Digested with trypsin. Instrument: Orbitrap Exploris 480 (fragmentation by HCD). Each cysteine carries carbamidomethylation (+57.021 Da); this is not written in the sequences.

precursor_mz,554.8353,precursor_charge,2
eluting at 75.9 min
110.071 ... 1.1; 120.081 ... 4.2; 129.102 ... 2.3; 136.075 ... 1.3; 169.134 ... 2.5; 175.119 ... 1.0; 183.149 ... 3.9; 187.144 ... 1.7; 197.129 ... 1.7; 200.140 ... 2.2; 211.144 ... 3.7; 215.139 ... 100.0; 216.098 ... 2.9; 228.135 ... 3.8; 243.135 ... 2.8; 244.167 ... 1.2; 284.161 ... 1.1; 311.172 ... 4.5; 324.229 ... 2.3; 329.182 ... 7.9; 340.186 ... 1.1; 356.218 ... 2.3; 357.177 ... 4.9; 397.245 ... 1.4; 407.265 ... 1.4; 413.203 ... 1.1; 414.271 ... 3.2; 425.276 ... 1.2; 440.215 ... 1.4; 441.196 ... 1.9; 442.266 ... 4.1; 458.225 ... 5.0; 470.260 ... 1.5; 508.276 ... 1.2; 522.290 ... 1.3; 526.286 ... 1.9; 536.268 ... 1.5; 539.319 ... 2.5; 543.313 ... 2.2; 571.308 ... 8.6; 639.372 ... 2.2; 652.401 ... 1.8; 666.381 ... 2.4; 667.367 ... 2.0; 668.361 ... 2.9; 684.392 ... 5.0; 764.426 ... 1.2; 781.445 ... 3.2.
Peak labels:
425.28	y4
215.14	b2
329.18	b3
442.27	b4
571.31	b5
684.39	b6
781.45	b7
407.27	y4-18
197.13	b2-18
311.17	b3-18
666.38	b6-18
667.37	b6-17
764.43	b7-17
187.14	a2
414.27	a4
543.31	a5
183.15	internal-IP-28
200.14	internal-NI-28
211.14	internal-IP
216.10	internal-TN
228.14	internal-NI
243.14	internal-IE
324.23	internal-IPI
340.19	internal-EIP
356.22	internal-IEI
357.18	internal-NIE
458.23	internal-TNIE
470.26	internal-NIEI
Peptide: LTNIEIPIPV
Chance of being right: 99%
PTMs: none | Formula: C52H89N11O15 | Mass error: +1.9 ppm | Explained intensity: 84% | Bonds covered: 6 of 9 | Observed mass: 1107.656 Da | Stretches of unproven order: L1-T2, I8-V10